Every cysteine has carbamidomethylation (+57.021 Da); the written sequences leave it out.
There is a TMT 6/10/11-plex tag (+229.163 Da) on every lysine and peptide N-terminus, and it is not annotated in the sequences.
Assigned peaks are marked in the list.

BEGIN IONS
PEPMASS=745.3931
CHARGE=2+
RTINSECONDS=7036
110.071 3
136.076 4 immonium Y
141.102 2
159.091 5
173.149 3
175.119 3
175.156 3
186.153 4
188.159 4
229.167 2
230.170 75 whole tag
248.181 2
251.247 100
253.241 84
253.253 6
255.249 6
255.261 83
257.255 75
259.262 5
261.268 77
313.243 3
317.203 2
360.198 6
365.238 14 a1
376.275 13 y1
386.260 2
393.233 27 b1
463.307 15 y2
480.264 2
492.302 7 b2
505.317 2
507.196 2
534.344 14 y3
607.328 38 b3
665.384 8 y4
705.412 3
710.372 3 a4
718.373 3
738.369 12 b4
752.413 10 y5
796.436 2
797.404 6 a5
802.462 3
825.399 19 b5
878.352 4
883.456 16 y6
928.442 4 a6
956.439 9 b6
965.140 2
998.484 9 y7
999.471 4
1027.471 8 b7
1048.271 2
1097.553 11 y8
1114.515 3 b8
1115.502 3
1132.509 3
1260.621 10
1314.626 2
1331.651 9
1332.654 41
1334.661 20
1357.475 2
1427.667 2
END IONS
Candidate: YVDMSMASK [99%]
Formula: C59[13C]8H110N12[15N]2O19S2
Intensity explained: 35%
Bond coverage: 8 of 8
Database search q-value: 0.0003
Protein: Oligomycin sensitivity conferral protein (MGAL_10B052237, A0A8B6F8A8)
Protein positions: 189-197

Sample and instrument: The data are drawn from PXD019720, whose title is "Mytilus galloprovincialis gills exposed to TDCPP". The sample was prepared from Mytilus galloprovincialis. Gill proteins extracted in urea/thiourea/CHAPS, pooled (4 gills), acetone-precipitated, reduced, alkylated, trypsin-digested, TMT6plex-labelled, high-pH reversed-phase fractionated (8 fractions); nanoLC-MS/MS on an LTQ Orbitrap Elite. Experimental condition: run type: fraction series; material: gills; mixed conditions: control, solvent control (acetone) and TDCPP 10 µg/L at 7 and 28 days; extract: high pH reversed-phase peptide fraction; fraction: fraction 5. Protease used: trypsin. Instrument for these spectra: LTQ Orbitrap Elite.